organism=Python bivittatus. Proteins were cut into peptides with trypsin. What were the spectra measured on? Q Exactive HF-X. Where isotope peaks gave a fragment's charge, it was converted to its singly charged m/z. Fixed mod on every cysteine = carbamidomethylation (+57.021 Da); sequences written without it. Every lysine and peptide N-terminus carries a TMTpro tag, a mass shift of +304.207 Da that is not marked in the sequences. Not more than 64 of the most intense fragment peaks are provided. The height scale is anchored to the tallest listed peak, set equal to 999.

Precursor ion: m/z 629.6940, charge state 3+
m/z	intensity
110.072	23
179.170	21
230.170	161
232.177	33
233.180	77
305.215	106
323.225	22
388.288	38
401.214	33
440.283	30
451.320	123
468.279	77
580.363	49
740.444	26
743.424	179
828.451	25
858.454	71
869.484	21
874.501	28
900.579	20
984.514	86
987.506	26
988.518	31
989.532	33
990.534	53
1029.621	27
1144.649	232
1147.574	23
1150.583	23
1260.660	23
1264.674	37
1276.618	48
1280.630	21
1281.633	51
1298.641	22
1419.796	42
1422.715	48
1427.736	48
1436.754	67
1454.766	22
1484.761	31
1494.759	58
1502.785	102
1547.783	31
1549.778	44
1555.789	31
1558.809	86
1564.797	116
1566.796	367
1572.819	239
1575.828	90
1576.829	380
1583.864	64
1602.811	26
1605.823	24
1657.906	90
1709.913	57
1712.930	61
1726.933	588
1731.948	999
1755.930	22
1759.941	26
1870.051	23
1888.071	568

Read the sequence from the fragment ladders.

Neutral precursor mass: 1886.060 Da, from m/z 629.6940 at charge 3+.

Take water plus a proton (19.018) as the start and read the y series from the C-terminus:
y1 451.320: +432.302 = K(+304.21)
y2 580.363: +129.043 = E
y3 743.424: +163.061 = Y
y4 858.454: +115.030 = D
y6 1419.796: +561.342 = a mass that would fit E + K(+304.21)
From the last y ion up to MH+: 467.27 = Y with the terminal +304.21

With a proton (1.007) as the starting point, the b ladder from the N-terminus reads:
b1 468.279: +467.272 = Y with the terminal +304.21
b2 900.579: +432.300 = K(+304.21)
b3 1029.621: +129.042 = E
b4 1144.649: +115.028 = D
b6 1436.754: +292.105 = a mass that would fit E + Y
Taking water and the last b ion from MH+ leaves 432.30 = K(+304.21)

Match = YKEDYEK, mass (calc.) = 1886.061 Da.

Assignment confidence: 0.99
Fragment ions: 305.215 [intact tag], 440.283 [a1], 451.320 [y1], 468.279 [b1], 580.363 [y2], 743.424 [y3], 858.454 [y4], 900.579 [b2], 1029.621 [b3], 1144.649 [b4], 1419.796 [y6], 1436.754 [b6]